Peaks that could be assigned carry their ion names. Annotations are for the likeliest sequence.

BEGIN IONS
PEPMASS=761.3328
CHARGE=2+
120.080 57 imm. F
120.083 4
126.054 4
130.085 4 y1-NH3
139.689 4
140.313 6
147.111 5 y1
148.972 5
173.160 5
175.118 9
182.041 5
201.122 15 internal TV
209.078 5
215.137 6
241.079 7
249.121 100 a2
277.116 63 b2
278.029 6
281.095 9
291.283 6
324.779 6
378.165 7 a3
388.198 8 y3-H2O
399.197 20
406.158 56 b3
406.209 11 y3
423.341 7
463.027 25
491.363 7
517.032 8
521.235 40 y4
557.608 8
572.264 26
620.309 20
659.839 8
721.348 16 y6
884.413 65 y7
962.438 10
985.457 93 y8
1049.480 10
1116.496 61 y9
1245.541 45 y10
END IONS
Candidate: FEEMTYTVDQMK [99%]
Modified residues: none | Formula: C66H100N14O23S2 | Calculated monoisotopic mass: 1520.6527 Da | Precursor mass error: -1.1 ppm | Cleavages seen: 8 of 11 | Measured neutral mass: 1520.651 Da | Order not fixed by the main ion series: F1-E2, T7-V8, Q10-M11

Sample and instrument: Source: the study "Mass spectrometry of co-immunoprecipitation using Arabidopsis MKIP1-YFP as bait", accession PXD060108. Sample from Arabidopsis thaliana. Experimental condition: strain: Col-0; extract: anti-YFP co-immunoprecipitate. The proteins had been digested by trypsin. These spectra were measured on Q Exactive. Peaks come from MaxQuant's processed lists, in which most multiply charged fragments are given as 1+.